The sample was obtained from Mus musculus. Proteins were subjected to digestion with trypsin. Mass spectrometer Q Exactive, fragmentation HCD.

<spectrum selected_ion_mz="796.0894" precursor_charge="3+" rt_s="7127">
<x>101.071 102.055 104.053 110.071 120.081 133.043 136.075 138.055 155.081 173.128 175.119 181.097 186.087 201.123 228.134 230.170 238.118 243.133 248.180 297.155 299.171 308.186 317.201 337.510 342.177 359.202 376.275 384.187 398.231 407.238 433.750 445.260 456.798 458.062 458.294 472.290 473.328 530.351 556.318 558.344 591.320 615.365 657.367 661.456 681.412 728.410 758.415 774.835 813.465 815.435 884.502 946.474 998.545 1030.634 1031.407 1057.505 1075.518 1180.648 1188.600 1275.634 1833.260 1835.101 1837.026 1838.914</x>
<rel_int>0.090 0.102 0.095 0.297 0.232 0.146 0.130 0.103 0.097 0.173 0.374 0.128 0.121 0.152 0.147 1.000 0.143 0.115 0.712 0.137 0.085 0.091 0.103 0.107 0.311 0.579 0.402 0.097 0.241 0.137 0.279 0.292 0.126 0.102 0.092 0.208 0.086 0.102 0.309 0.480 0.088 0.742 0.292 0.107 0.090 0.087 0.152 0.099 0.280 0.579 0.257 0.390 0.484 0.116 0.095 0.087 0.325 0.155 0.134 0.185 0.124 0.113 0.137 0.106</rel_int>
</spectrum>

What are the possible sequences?
[TMT6plex]-SQLGPTANLSLEMGTGQLPSR
Confidence: 99%
Runners-up: none

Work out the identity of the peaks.
175.12: y(1)
359.20: y(3)
472.29: y(4)
657.37: y(6)
758.42: y(7)
815.44: y(8)
946.47: y(9)
1075.52: y(10)
1188.60: y(11)
1275.63: y(12)
317.20: b(1)
445.26: b(2)
558.34: b(3)
615.37: b(4)
813.47: b(6)
884.50: b(7)
998.55: b(8)
342.18: y(3)-NH3
228.13: y(4)-NH3++
1057.51: y(10)-H2O
1180.65: b(10)-H2O
530.35: a(3)
155.08: internal GP
173.13: internal LS-CO
186.09: internal AN
201.12: internal LS
243.13: internal LE
299.17: internal QLG
384.19: internal PTAN
101.07: imm(Q)
102.06: imm(E)
104.05: imm(M)
230.17: tag ion

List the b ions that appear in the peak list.
b1, b2, b3, b4, b6, b7 and b8.

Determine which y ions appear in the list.
y1, y3, y4, y6, y7, y8, y9, y10, y11 and y12.

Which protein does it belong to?
Aryl hydrocarbon receptor nuclear translocator (Arnt, P53762), residues 482 to 502.

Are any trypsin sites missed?
There are none.